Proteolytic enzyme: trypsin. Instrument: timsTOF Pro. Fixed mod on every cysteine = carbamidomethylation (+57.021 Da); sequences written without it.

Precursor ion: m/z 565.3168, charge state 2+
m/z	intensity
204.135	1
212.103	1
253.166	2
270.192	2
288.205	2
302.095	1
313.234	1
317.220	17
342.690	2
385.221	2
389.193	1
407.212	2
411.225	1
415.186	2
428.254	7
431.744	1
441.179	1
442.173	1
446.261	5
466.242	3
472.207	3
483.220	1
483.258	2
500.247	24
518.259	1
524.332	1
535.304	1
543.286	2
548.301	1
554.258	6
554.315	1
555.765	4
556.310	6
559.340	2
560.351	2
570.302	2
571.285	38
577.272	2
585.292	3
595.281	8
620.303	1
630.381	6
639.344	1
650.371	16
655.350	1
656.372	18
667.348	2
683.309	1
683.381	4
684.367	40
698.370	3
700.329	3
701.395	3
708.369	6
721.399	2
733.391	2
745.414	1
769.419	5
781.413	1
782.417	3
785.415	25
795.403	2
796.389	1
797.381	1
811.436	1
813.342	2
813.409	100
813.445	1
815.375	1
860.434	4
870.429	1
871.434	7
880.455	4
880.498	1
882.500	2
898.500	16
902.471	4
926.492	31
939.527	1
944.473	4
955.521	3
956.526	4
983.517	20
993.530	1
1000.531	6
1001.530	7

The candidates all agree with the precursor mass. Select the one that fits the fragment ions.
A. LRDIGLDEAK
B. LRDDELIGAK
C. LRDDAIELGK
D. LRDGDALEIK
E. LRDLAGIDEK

C, i.e. LRDDAIELGK. Matched b and y ions stand at 5 for A, 7 for B, 17 for C, 6 for D and 5 for E.

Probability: 99%
Explained peaks: 204.135: y2 | 253.166: b2-NH3 | 270.192: b2 | 317.220: y3 | 342.690: b6²⁺ | 385.221: b3 | 407.212: b7²⁺ | 415.186: int(DDAI) | 428.254: y4-H2O | 446.261: y4 | 483.220: b4-NH3 | 483.258: b9-H2O²⁺ | 500.247: b4 | 543.286: a5 | 554.258: b5-NH3 | 556.310: precursor-H2O²⁺ | 559.340: y5 | 571.285: b5 | 630.381: y6 | 656.372: a6 | 667.348: b6-NH3 | 684.367: b6 | 745.414: y7 | 785.415: a7 | 795.403: b7-H2O | 796.389: b7-NH3 | 813.409: b7 | 860.434: y8 | 898.500: a8 | 926.492: b8 | 955.521: a9 | 956.526: a9 13C | 983.517: b9